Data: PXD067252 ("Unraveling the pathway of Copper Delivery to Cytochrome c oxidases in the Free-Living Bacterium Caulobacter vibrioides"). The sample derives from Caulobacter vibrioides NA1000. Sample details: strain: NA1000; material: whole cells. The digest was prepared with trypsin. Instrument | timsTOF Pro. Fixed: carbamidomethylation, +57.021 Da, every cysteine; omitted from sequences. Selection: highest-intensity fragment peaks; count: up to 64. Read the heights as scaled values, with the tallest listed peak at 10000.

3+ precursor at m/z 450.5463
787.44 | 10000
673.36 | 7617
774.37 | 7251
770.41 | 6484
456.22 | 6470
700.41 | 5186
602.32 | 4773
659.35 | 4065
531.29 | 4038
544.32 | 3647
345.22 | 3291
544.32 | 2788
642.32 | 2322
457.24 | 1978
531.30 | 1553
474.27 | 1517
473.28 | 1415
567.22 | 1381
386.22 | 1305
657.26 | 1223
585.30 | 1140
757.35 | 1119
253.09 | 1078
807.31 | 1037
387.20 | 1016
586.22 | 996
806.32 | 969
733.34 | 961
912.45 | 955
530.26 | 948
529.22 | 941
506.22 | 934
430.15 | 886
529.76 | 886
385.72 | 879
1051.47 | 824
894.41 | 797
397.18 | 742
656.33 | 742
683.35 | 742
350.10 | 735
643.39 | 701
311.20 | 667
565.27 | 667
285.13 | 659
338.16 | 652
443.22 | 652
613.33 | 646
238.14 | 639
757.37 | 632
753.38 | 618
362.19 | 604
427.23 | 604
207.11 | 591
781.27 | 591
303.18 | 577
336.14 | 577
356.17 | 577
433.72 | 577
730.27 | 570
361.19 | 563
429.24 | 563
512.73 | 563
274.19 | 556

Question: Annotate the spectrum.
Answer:
  345.22 y3
  473.28 y4
  544.32 y5
  659.35 y6
  774.37 y7
  456.22 y8^2
  529.76 y9^2
  565.27 y10^2
  806.32 b7
  642.32 y6-17
  757.35 y7-17
  894.41 y8-17
  356.17 AFH internal
  530.26 y9^2 M+1

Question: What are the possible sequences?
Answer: GYAFHDDAQVAR [confident]
Another precursor seems to contribute: MPAAGLADR (2+, m/z 451.23): y4 474.27, y5 531.29, y6 602.32, y7 673.36, y8 770.41